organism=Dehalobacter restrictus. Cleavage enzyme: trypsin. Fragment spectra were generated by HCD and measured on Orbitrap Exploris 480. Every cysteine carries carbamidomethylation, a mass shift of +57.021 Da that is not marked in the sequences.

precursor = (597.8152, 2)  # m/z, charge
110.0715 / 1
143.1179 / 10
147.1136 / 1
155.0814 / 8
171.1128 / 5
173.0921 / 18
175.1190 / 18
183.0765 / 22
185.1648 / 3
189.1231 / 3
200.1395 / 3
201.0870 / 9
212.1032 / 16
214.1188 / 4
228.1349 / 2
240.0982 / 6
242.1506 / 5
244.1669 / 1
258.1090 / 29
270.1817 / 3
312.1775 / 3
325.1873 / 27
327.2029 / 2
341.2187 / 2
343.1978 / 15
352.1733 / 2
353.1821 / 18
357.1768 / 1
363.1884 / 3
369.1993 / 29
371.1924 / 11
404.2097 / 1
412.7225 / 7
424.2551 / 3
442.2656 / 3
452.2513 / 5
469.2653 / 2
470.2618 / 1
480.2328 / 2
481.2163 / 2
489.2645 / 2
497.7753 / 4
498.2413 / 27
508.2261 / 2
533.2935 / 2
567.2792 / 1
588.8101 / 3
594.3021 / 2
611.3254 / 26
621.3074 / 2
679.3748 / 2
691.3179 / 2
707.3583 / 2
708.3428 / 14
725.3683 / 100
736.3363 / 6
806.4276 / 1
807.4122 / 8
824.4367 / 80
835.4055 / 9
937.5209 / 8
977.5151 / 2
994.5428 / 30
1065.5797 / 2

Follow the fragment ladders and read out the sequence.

For the precursor at m/z 597.8152 in charge state 2+, the neutral mass is 1193.616 Da.

y series read C-terminus first; origin at water plus a proton (19.018):
y1 175.1190: +156.1012 = R
y2 312.1775: +137.0585 = H
y3 369.1993: +57.0218 = G
y4 498.2413: +129.0420 = E
y5 611.3254: +113.0841 = L/I
y6 725.3683: +114.0429 = N
y7 824.4367: +99.0684 = V
y8 937.5209: +113.0842 = L/I
y9 994.5428: +57.0219 = G
y10 1065.5797: +71.0369 = A
What remains between the final y ion and the whole peptide (MH+)? 129.04 = E

b series from the N-terminal end, starting value H+ (1.007):
b2 201.0870: +200.0797 = a mass that would fit A + E
b3 258.1090: +57.0220 = G
b4 371.1924: +113.0834 = L/I
b5 470.2618: +99.0694 = V

The matching peptide is EAGLVNLEGHR; 1193.615 Da is its calculated mass. Caveat: nothing in these steps tells L from I.

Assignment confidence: confident
Fragment assignments: y6 (725.3683), y7 (824.4367), y9 (994.5428), b3 (258.1090), y3 (369.1993), y4 (498.2413), y5 (611.3254), b2-H2O (183.0765), a2 (173.0921), y1 (175.1190), b4-H2O (353.1821), a4 (343.1978), y6-NH3 (708.3428), b4 (371.1924), int GL-CO (143.1179), b2 (201.0870), y7-NH3 (807.4122), y8 (937.5209), y7^2 (412.7225), b3-H2O (240.0982), int AGL (242.1506), b5-H2O (452.2513), int GL (171.1128), y9^2 (497.7753), int VN (214.1188), y2 (312.1775), prec-H2O^2 (588.8101), int NL-CO (200.1395), y6^2 (363.1884), int GLV (270.1817), a5 (442.2656), y3-NH3 (352.1733), y10^2 (533.2935), y4-NH3 (481.2163), y4-H2O (480.2328), int NL (228.1349), y6-H2O (707.3583), y9-NH3 (977.5151), y9-NH3^2 (489.2645), y10 (1065.5797), y8^2 (469.2653), y5-NH3 (594.3021), int LVN (327.2029), int AGLV (341.2187), b7-H2O (679.3748), b5 (470.2618), int NLE (357.1768), imm. H (110.0715), y7-H2O (806.4276), y7-NH3^2 (404.2097), b6-NH3 (567.2792)